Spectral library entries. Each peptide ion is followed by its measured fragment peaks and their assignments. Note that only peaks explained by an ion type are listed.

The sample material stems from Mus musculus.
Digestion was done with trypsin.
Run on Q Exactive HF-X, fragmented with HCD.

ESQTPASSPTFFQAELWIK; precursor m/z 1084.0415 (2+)
ion at 159.09, 263 [Imm-W]
ion at 169.10, 294 [internal-PA]
ion at 185.09, 299 [internal-SP]
ion at 212.10, 214 [internal-QT-H2O]
ion at 230.11, 250 [internal-QT]
ion at 256.13, 245 [internal-PAS]
ion at 260.20, 205 [y2]
ion at 327.13, 662 [b3-H2O]
ion at 343.16, 166 [internal-PASS]
ion at 345.14, 229 [b3]
ion at 428.18, 545 [b4-H2O]
ion at 446.19, 336 [b4]
ion at 446.27, 267 [y3]
ion at 559.36, 198 [y4]
ion at 596.27, 124 [b6-H2O]
ion at 621.31, 122 [internal-PTFFQ]
ion at 688.41, 147 [y5]
ion at 690.37, 112 [y11++]
ion at 701.32, 88 [b7]
ion at 759.45, 197 [y6]
ion at 770.35, 136 [b8-H2O]
ion at 852.44, 145 [y15-H2O++]
ion at 861.45, 471 [y15++]
ion at 887.49, 185 [y7]
ion at 1034.58, 285 [y8]
ion at 1181.62, 232 [y9]
ion at 1379.74, 881 [y11]
ion at 1462.66, 208 [b14-NH3]
ion at 1466.77, 424 [y12]
ion at 1553.80, 358 [y13]
ion at 1591.68, 164 [b15-NH3]
ion at 1624.84, 152 [y14]
ion at 1625.84, 167 [y14 iso1]
ion at 1721.89, 1000 [y15]
ion at 1822.93, 114 [y16]
Match confidence: very high

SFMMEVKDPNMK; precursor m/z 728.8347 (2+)
ion at 104.05, 335 [Imm-M]
ion at 129.10, 594 [y1-H2O]
ion at 130.09, 249 [y1-NH3]
ion at 147.11, 394 [y1]
ion at 207.11, 742 [a2]
ion at 212.10, 151 [internal-PN]
ion at 235.11, 669 [b2]
ion at 278.15, 164 [y2]
ion at 343.14, 93 [internal-PNM]
ion at 366.15, 308 [b3]
ion at 392.13, 106 [internal-MME]
ion at 489.25, 1000 [y4]
ion at 546.26, 90 [y9++]
ion at 604.28, 154 [y5]
ion at 611.78, 103 [y10++]
ion at 612.29, 117 [y10++ iso1]
ion at 626.23, 79 [b5]
ion at 732.37, 192 [y6]
ion at 831.44, 193 [y7]
ion at 960.48, 209 [y8]
ion at 968.42, 198 [b8]
ion at 1091.52, 189 [y9]
ion at 1179.52, 36 [b10]
ion at 1222.56, 86 [y10]
Match confidence: very high

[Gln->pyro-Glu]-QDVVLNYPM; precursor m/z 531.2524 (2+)
ion at 86.10, 210 [Imm-L/I]
ion at 136.08, 111 [Imm-Y]
ion at 228.13, 283 [internal-LN]
ion at 247.11, 1000 [y2]
ion at 298.14, 151 [a3]
ion at 326.13, 134 [b3]
ion at 327.20, 161 [internal-VLN]
ion at 391.20, 53 [internal-LNY]
ion at 397.21, 124 [a4]
ion at 410.17, 151 [y3]
ion at 425.20, 178 [b4]
ion at 538.29, 35 [b5]
ion at 815.39, 32 [b7]
Match confidence: very high